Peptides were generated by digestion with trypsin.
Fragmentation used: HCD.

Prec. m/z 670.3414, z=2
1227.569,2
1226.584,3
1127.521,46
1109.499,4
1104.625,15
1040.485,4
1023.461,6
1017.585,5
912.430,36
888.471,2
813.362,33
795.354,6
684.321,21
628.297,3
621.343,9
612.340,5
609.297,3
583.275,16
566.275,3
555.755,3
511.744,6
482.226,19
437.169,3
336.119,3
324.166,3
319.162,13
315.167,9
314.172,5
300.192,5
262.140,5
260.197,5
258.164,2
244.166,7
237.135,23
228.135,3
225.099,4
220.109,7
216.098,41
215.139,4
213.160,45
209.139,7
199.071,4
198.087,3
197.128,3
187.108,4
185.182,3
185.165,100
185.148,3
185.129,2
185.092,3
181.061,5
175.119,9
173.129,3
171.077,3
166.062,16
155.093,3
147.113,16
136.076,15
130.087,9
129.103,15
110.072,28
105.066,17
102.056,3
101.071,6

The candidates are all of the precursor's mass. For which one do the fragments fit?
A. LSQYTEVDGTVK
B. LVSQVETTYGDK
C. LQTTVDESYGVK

Choice B (LVSQVETTYGDK). b and y ions with a match: 2 for A, 13 for B and 2 for C.

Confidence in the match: 0.99
Fragment ions: 101.071 -> imm(Q) | 102.056 -> imm(E) | 129.103 -> y1-H2O | 130.087 -> y1-NH3 | 136.076 -> imm(Y) | 147.113 -> y1 | 185.165 -> a2 | 187.108 -> internal VS | 198.087 -> internal SQ-H2O | 213.160 -> b2 | 216.098 -> internal SQ | 228.135 -> internal QV | 262.140 -> y2 | 300.192 -> b3 | 315.167 -> internal VSQ | 319.162 -> y3 | 336.119 -> internal YGD | 437.169 -> internal TYGD | 482.226 -> y4 | 511.744 -> y9-H2O++ | 555.755 -> y10-NH3++ | 583.275 -> y5 | 684.321 -> y6 | 795.354 -> y7-H2O | 813.362 -> y7 | 912.430 -> y8 | 1023.461 -> y9-NH3 | 1040.485 -> y9 | 1127.521 -> y10 | 1226.584 -> y11